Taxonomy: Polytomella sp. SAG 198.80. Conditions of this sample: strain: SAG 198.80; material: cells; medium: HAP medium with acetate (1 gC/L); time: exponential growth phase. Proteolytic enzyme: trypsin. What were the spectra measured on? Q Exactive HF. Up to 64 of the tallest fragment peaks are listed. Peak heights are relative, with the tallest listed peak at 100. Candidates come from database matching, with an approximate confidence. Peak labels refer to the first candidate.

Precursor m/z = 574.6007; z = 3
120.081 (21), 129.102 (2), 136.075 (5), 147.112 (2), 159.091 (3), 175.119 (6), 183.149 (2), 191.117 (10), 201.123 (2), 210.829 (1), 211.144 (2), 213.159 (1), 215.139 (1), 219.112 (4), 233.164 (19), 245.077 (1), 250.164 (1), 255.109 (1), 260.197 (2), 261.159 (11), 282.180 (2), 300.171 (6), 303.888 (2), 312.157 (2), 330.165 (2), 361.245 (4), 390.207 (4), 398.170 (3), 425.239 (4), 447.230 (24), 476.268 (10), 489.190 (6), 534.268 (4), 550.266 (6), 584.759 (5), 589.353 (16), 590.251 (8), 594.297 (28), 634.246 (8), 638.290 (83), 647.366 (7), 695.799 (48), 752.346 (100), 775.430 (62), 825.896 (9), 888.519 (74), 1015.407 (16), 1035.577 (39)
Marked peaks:
y1: 175.119
y3: 390.207
y4: 447.230
y5: 594.297
y11(2+): 695.799
y12(2+): 752.346
b2: 219.112
b8: 1015.407
a2: 191.117
int FL-CO: 233.164
int FL: 261.159
int FLD[Cation:Na]: 398.170
F immonium: 120.081
Y immonium: 136.075
Leading candidate: AFLDYYYGLFGTNR and a sodium ion in place of a proton (+21.982 Da), position not fixed by the fragments
P(correct): 90%
Protein match: NTF2-related export protein (PPAR00522_LOCUS16793, A0A7S0V9N3) | Position in protein: 19-32 | Neutral mass: 1720.780 Da